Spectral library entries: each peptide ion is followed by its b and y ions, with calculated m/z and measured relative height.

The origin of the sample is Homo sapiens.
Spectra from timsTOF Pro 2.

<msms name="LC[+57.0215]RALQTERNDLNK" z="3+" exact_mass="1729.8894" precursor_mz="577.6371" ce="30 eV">
<mz>261.156 371.705 374.240 422.229 430.223 486.750 501.260 564.801 603.310 614.344 615.826 621.822 651.344 679.336 729.395 735.878 742.403 759.411 792.899 809.410 972.493 1117.560</mz>
<i>455 474 81 463 489 478 268 500 62 323 341 492 658 723 393 999 478 316 518 257 235 345</i>
<annotation>"y2" "b6^2+" "y3" "b7^2+" "b3" "b8^2+" "b4" "b9^2+" "y5" "b5" "y10^2+" "b10^2+" "y11^2+" "b11^2+" "y12^2+" "b12^2+" "b6" "y6" "b13^2+" "y13^2+" "b8" "y9"</annotation>
</msms>

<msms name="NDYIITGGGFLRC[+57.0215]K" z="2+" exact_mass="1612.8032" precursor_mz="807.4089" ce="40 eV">
<mz>230.077 307.143 393.140 506.225 576.329 619.309 780.419 837.440 894.461 995.509 1038.489 1108.593 1221.677 1384.741</mz>
<i>304 382 999 567 321 514 354 465 830 571 140 341 535 119</i>
<annotation>"b2" "y2" "b3" "b4" "y4" "b5" "y6" "y7" "y8" "y9" "b10" "y10" "y11" "y12"</annotation>
</msms>

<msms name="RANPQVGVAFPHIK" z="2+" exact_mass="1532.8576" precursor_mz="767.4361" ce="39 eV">
<mz>342.188 397.256 439.241 494.309 567.300 641.377 666.368 712.414 723.390 822.458 868.504 893.495 1040.564 1137.616 1192.684 1274.675 1387.759</mz>
<i>492 570 633 471 502 999 523 361 413 528 246 559 617 241 282 277 141</i>
<annotation>"b3" "y3" "b4" "y4" "b5" "y5" "b6" "y6" "b7" "b8" "y8" "b9" "b10" "b11" "y11" "b12" "b13"</annotation>
</msms>

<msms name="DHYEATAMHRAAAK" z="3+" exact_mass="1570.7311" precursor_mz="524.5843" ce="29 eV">
<mz>253.093 289.187 392.716 416.156 428.235 478.758 514.277 516.325 545.199 578.798 642.283 653.384 660.330 677.802 717.284 728.859 784.425 788.321 855.462 956.509 1027.547</mz>
<i>613 463 676 820 758 473 849 376 328 999 690 357 608 792 256 400 473 396 323 106 188</i>
<annotation>"b2" "y3" "y7^2+" "b3" "y8^2+" "y9^2+" "y10^2+" "y5" "b4" "y11^2+" "b11^2+" "y6" "y12^2+" "b12^2+" "b6" "y13^2+" "y7" "b7" "y8" "y9" "y10"</annotation>
</msms>

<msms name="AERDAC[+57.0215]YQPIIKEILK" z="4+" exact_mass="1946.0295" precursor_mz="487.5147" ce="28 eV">
<mz>236.611 472.215 477.323 502.324 543.252 602.774 630.419 702.900 703.283 743.503 866.346 953.639 994.405</mz>
<i>201 294 999 445 340 239 449 302 374 231 281 256 361</i>
<annotation>"b4^2+" "b4" "y8^2+" "y4" "b5" "b10^2+" "y5" "y11^2+" "b6" "y6" "b7" "y8" "b8"</annotation>
</msms>